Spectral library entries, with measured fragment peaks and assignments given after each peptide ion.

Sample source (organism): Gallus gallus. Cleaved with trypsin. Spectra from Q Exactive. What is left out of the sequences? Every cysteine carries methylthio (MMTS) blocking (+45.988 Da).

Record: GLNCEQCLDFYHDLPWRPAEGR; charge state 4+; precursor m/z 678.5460
101.070: 236 (immonium Q) / 102.054: 174 (immonium E) / 104.053: 141 / 110.072: 342 (immonium H)
120.081: 864 (immonium F) / 122.008: 104 / 129.089: 287 / 130.077: 114
136.076: 488 (immonium Y) / 141.066: 47 / 143.118: 1000 (a2) / 147.111: 197
159.097: 284 / 169.131: 62 / 171.112: 478 (b2) / 173.113: 306
175.119: 252 (y1) / 181.097: 45 (y3²⁺) / 183.113: 58 / 185.155: 163
187.113: 238 / 197.128: 70 / 199.178: 122 / 201.122: 185
214.117: 110 / 215.134: 297 / 217.080: 45 / 219.113: 56
221.129: 82 / 229.137: 110 / 232.128: 186 / 236.057: 118
240.098: 59 (int. EQ-H2O) / 242.151: 62 / 251.104: 106 / 258.109: 49 (int. EQ)
264.047: 79 (int. NC) / 272.174: 45 / 274.187: 80 / 278.152: 56
284.183: 171 / 302.151: 76 / 315.167: 89 / 318.191: 50
328.186: 51 / 336.203: 125 / 353.215: 52 / 366.178: 49 (int. HDL)
386.204: 51 / 397.207: 55 / 445.231: 55 (y11³⁺) / 448.177: 58
484.755: 145 (y8²⁺) / 514.259: 63 / 529.269: 75 (y5) / 541.300: 521 (y9²⁺)
548.945: 65 / 587.279: 113 / 598.813: 79 (y10²⁺) / 599.317: 114 (y10²⁺+i)
603.310: 129 / 667.343: 395 (y11²⁺) / 674.097: 123 / 711.321: 372
718.338: 182 / 739.372: 133 / 748.874: 395 (y12²⁺) / 822.408: 460 (y13²⁺)
826.417: 148 / 843.429: 127 / 865.405: 155 / 879.916: 613 (y14²⁺)
888.396: 114 / 912.439: 109 / 927.463: 110 (y15-H2O²⁺) / 930.462: 134
936.452: 249 (y15²⁺) / 966.451: 344 / 1010.956: 470 (y16²⁺) / 1043.564: 101
1079.533: 267
How sure: secure, 99%

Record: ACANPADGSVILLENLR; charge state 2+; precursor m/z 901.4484
102.055: 61 (immonium E) / 104.053: 57 / 110.072: 85 / 115.087: 45
120.081: 58 / 122.010: 24 / 126.055: 24 / 129.102: 78
136.076: 91 / 141.087: 178 / 143.081: 23 / 145.043: 27
147.113: 37 / 158.092: 51 (y1-NH3) / 167.082: 37 / 169.110: 266
171.129: 55 / 173.111: 41 / 175.116: 185 (y1) / 183.130: 33
187.106: 267 / 193.047: 121 (a2) / 195.115: 21 / 197.129: 73
199.139: 54 / 201.115: 140 / 204.135: 92 / 213.096: 152
215.105: 555 / 221.047: 219 / 224.103: 25 / 227.130: 41
229.119: 216 / 242.130: 54 / 244.092: 21 (int. ADG) / 247.057: 31
249.088: 24 / 258.108: 22 / 269.150: 84 / 273.035: 34
284.148: 140 / 288.203: 48 (y2) / 292.079: 110 (b3) / 300.178: 49
312.155: 101 / 314.172: 91 / 328.187: 143 / 335.085: 34 (int. CAN)
337.171: 53 / 341.169: 103 / 344.145: 328 / 354.175: 27 (int. ANPA)
361.098: 64 / 382.221: 56 / 402.247: 50 (y3) / 406.122: 64 (b4)
412.218: 36 / 415.221: 38 / 423.190: 32 / 425.206: 39
430.231: 244 / 434.242: 23 / 441.198: 130 / 443.214: 534
466.277: 47 / 486.148: 41 (b5-NH3) / 497.261: 47 / 514.289: 86
531.293: 99 (y4) / 542.284: 70 / 579.225: 243 / 631.275: 90
644.374: 95 (y5) / 683.327: 106 / 698.895: 243 (y13²⁺) / 708.264: 103
757.459: 159 (y6) / 773.396: 59 / 782.399: 277 / 818.405: 43
821.356: 81 / 832.324: 82 / 859.464: 46 / 861.926: 78
870.540: 143 (y7) / 950.401: 93 / 959.990: 148 / 1049.464: 93
1056.631: 80 (y9) / 1063.568: 70 / 1074.544: 73 / 1113.661: 188 (y10)
1211.611: 98 / 1228.691: 519 (y11) / 1261.543: 1000 / 1294.606: 55
1299.721: 120 (y12) / 1396.781: 318 (y13) / 1475.622: 68 / 1563.794: 133
How sure: secure, 99%